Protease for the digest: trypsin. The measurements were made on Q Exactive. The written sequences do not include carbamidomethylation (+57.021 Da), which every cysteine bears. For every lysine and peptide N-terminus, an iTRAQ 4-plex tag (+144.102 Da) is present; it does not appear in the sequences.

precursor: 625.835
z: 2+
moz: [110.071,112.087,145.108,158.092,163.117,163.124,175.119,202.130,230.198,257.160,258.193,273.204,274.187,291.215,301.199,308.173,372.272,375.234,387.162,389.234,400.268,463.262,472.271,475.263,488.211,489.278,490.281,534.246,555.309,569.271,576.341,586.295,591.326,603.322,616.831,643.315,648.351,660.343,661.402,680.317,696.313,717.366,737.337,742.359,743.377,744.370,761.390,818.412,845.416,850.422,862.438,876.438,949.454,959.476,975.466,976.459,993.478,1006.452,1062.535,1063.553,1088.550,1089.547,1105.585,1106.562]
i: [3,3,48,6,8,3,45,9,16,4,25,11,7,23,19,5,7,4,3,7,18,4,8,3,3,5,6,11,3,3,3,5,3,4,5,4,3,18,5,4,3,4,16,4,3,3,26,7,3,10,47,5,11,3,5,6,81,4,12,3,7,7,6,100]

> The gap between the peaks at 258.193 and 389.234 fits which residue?
Subtraction gives 131.041, which matches the residue mass of methionine (M) (131.040).

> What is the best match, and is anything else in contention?
LMTTGNNTVR (0.99)

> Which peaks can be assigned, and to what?
112.087 imm. R-NH3, 145.108 intact tag, 158.092 y1-NH3, 175.119 y1, 230.198 a1, 257.160 y2-NH3, 258.193 b1, 274.187 y2, 375.234 y3, 387.162 int. TGNN, 389.234 b2, 472.271 b3-H2O, 489.278 y4, 490.281 b3, 586.295 y5-NH3, 591.326 b4, 603.322 y5, 616.831 precursor-H2O++, 643.315 y6-NH3, 648.351 b5, 660.343 y6, 743.377 y7-H2O, 761.390 y7, 845.416 y8-NH3, 862.438 y8, 876.438 b7, 959.476 b8-H2O, 975.466 y9-H2O, 976.459 y9-NH3, 993.478 y9

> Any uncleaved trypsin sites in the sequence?
Zero.

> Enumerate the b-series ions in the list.
b1, b2, b3, b4, b5 and b7.

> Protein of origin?
Ubiquitin-conjugating enzyme E2 Z (Ube2z, Q3UE37), residues 169 to 178.

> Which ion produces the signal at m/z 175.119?
m/z: 175.119 | Ion: y1 | Description: the last residue (R), charge 1+